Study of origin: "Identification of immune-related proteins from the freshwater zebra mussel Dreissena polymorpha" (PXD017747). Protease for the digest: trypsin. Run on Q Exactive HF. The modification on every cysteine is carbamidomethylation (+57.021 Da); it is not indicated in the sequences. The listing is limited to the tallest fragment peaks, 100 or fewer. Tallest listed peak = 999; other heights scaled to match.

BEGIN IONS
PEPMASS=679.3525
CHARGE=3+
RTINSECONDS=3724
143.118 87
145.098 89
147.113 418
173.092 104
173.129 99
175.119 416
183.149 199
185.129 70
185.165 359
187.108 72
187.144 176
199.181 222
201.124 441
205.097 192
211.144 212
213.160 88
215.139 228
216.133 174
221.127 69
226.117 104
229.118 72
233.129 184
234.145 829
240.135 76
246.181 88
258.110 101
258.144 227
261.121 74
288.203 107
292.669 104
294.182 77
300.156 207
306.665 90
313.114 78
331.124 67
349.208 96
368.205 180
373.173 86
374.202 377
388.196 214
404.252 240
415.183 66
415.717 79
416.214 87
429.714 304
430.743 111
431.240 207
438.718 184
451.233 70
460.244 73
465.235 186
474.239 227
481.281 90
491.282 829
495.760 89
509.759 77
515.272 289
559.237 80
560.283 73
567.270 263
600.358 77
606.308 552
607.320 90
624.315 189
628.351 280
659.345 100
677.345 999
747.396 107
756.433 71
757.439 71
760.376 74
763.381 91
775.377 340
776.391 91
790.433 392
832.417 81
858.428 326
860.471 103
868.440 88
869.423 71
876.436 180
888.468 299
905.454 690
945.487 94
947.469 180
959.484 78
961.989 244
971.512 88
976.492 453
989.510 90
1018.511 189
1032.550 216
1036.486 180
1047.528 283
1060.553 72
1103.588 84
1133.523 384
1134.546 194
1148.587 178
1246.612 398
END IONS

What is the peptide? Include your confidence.
IPNRFPYTAADLADSGISK
Probability correct: 99%

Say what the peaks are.
int. TA-CO: 145.098
y1: 147.113
int. TA: 173.092
int. IS-CO: 173.129
a2: 183.149
int. LA: 185.129
int. IS: 201.124
b2: 211.144
y2-H2O: 216.133
int. DL: 229.118
int. PY-CO: 233.129
y2: 234.145
int. SGI-H2O: 240.135
int. AAD: 258.110
int. SGI: 258.144
int. PY: 261.121
int. ADL: 300.156
int. ADSG: 331.124
int. PNR: 368.205
int. DSGI: 373.173
y4: 404.252
int. DLAD: 415.183
b4: 481.281
y5: 491.282
y11-H2O^2: 515.272
a5: 600.358
y6: 606.308
b5: 628.351
y7-H2O: 659.345
y7: 677.345
y8: 790.433
a7: 860.471
b7: 888.468
y9: 905.454
b18^2: 945.487
y10-NH3: 959.484
y18^2: 961.989
b8-H2O: 971.512
y10: 976.492
b8: 989.510
y11: 1047.528
b9: 1060.553
y12: 1148.587
b11: 1246.612